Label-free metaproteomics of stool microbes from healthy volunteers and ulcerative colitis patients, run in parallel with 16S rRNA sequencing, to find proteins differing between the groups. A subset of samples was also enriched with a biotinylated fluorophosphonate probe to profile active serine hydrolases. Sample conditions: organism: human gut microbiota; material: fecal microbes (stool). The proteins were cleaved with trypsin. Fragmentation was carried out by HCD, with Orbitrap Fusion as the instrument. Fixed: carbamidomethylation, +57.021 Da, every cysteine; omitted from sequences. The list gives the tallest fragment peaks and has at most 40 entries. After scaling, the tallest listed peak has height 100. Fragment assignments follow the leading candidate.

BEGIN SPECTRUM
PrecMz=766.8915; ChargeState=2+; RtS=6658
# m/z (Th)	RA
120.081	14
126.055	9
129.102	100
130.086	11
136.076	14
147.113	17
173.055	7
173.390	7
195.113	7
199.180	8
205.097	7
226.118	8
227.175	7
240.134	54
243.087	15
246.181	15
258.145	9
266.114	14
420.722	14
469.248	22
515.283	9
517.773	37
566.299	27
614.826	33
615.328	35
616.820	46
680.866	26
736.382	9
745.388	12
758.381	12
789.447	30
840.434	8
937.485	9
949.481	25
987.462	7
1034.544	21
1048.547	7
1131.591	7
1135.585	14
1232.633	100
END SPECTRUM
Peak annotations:
ion	m/z
imm. F	120.081
y1-H2O	129.102
y1-NH3	130.086
y1	147.113
b1	173.055
GF internal	205.097
y2	246.181
b5-H2O	566.299
y11++	616.820
y12++	680.866
p-NH3++	758.381
y7	789.447
y8	949.481
y9	1048.547
y10	1135.585
y11	1232.633
Sequences that fit:
1) [Carbamyl]-EKPSVCPLGFEVK | 0.85
PTMs: carbamylation on the N-terminus
Molecular formula: C68H109N17O21S
Precursor mass error: -1.3 ppm
Matched intensity: 55%
Bonds covered: 8 of 12
Order taken from the database: P7-E11